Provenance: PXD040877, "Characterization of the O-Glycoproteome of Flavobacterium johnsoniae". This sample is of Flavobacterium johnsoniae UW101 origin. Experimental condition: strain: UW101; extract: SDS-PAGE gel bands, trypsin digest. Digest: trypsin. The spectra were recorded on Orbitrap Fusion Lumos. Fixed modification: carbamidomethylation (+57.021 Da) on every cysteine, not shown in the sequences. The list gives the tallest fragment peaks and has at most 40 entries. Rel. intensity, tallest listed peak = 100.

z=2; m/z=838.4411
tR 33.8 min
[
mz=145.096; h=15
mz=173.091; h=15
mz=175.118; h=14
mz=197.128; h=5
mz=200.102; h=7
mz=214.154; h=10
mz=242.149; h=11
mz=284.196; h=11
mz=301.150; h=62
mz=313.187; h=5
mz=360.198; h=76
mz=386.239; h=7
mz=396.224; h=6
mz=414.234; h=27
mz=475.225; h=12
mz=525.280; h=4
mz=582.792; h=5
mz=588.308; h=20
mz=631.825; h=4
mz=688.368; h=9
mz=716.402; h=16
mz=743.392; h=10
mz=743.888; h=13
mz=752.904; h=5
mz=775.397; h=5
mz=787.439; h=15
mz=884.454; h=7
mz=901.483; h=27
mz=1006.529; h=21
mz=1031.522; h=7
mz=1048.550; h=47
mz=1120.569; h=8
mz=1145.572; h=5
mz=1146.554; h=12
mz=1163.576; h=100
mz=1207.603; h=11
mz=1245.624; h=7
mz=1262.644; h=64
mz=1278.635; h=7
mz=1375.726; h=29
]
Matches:
- TAQLVDFNAKLDGQR, probability 99%
Chemical formula: C72H118N22O24
Bonds covered: 12 of 14
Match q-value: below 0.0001
Protein match: Peptidase subfamily M23B-like protein (Fjoh_1067, A5FL26)
Protein's organism: Flavobacterium johnsoniae
Measured neutral mass: 1674.868 Da
Residues the ladder does not order: T1-A2, G13-Q14
Peaks accounted for: a2 145.096, b2 173.091, y1 175.118, AQ internal 200.102, QL-CO internal 214.154, QL internal 242.149, b3 301.150, AQL internal 313.187, y3 360.198, a4 386.239, b4-H2O 396.224, b4 414.234, y4 475.225, y5 588.308, y11++ 631.825, y12++ 688.368, y6 716.402, y13-H2O++ 743.392, y13-NH3++ 743.888, b7 775.397, y7 787.439, y8-NH3 884.454, y8 901.483, y9-NH3 1031.522, y9 1048.550, y10-H2O 1145.572, y10-NH3 1146.554, y10 1163.576, y11-NH3 1245.624, y11 1262.644, y12 1375.726
Likely interfering peptide: IGLLASNPELYSNKR (2+, m/z 837.96): b3 284.196, y8 1006.529, y9 1120.569, y10 1207.603, y11 1278.635